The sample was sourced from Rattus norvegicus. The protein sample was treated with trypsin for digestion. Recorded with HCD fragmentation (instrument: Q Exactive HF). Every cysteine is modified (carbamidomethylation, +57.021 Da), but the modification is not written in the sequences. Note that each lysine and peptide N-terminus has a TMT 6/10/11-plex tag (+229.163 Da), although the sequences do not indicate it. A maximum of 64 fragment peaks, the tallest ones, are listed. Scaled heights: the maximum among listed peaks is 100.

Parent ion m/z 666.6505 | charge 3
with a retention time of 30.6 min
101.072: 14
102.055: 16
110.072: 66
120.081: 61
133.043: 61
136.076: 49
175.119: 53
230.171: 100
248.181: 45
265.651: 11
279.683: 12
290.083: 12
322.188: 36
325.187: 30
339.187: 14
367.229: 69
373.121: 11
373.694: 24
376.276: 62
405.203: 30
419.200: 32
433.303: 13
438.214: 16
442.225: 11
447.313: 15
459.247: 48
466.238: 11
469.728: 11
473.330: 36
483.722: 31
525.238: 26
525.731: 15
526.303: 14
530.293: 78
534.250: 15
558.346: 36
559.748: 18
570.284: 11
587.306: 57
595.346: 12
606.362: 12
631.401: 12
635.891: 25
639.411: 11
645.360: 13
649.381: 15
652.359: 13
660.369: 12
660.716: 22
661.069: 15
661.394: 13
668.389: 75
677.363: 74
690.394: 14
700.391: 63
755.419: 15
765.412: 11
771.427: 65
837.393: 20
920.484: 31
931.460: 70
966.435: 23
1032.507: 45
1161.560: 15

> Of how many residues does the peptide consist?
13 amino acid residues.

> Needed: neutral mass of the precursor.
1996.930 Da, i.e. (m/z − 1.00728) × 3.

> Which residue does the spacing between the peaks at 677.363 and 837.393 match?
Gap: 160.030 | Match: cysteine (C) with carbamidomethylation | Residue mass: 160.031

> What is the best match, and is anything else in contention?
#1 HYFCETCALQHFR	0.99

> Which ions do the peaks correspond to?
y1 = 175.119, y2 = 322.188, y3 = 459.247, y4 = 587.306, y5 = 700.391, y6 = 771.427, y7 = 931.460, y7++ = 466.238, y8 = 1032.507, y9 = 1161.560, b1 = 367.229, b2 = 530.293, b2++ = 265.651, b3 = 677.363, b3++ = 339.187, b4 = 837.393, b4++ = 419.200, b5 = 966.435, b5++ = 483.722, b6++ = 534.250, y3-NH3 = 442.225, y4-NH3 = 570.284, b6-H2O++ = 525.238, int(CE) = 290.083, imm. Q = 101.072, imm. E = 102.055, imm. H = 110.072, imm. F = 120.081, imm. C(cam) = 133.043, imm. Y = 136.076, whole tag = 230.171

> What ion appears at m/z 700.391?
m/z 700.391 is assigned as y5, that is, the last 5 residues (LQHFR), charge 1+.

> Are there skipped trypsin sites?
Missed cleavages: none.

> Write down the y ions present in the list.
y1, y2, y3, y4, y5, y6, y7, y8 and y9.

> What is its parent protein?
Zinc finger protein 183 (Rnf113a2, A0A8I5ZN54), residues 279 to 291.